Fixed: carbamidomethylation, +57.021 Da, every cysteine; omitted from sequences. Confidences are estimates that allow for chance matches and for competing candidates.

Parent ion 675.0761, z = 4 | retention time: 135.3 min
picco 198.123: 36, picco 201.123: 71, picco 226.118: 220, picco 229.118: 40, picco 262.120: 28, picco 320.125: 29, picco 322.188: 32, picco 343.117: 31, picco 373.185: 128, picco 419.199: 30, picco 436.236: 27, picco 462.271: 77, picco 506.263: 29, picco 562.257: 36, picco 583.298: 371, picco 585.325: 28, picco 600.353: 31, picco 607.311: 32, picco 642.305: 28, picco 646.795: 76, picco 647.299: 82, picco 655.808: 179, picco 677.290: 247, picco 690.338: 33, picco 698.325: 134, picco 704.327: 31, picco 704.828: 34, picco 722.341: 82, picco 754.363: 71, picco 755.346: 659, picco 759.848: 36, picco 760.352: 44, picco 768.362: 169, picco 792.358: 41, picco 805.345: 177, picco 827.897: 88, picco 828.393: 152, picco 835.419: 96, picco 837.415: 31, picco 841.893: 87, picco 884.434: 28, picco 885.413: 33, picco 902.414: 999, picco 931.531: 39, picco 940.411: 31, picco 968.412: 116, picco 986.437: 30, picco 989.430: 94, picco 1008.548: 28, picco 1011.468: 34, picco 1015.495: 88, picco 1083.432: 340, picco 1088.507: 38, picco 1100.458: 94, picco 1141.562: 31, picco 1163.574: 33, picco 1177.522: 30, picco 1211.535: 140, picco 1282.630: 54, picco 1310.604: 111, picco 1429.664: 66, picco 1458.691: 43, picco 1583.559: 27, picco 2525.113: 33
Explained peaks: 322.188 (y2), 436.236 (y3), 583.298 (y4), 698.325 (y5), 755.346 (y6), 902.414 (y7), 1015.495 (y8), 562.257 (b4), 677.290 (b5), 805.345 (b6), 968.412 (b7), 1083.432 (b8), 1211.535 (b9), 1310.604 (b10), 655.808 (b10(2+)), 704.327 (b11(2+)), 768.362 (b12(2+)), 841.893 (b13(2+)), 419.199 (y3-NH3), 646.795 (b10-H2O(2+)), 647.299 (b10-NH3(2+)), 759.848 (b12-NH3(2+)), 940.411 (a7), 198.123 (int(PQ-CO)), 226.118 (int(PQ)), 262.120 (int(FN)), 320.125 (int(FGD)), 373.185 (int(PQF)), 506.263 (int(YDKV)), 704.828 (b11(2+) isotope), 760.352 (b12-NH3(2+) isotope)
Top candidate: RFEEDQYDKVPQFIFGDFNFR
Chance of being right: 99%
Modified residues: none
Elemental formula: C126H173N31O36
Calculated mass: 2696.2660 Da
Precursor error: +3.5 ppm
Intensity explained: 74%
Backbone bonds with an ion: 16 of 20
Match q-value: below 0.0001
Source protein: inositol-polyphosphate 5-phosphatase (MEDL_15374, A0A8S3QWF1)
Position in protein: 265-285
Stretches of unproven order: R1-E4, F20-R21

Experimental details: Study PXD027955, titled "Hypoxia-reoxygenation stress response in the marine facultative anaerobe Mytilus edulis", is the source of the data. Taxon: Mytilus edulis. The digest was prepared with trypsin. These spectra were measured on Q Exactive.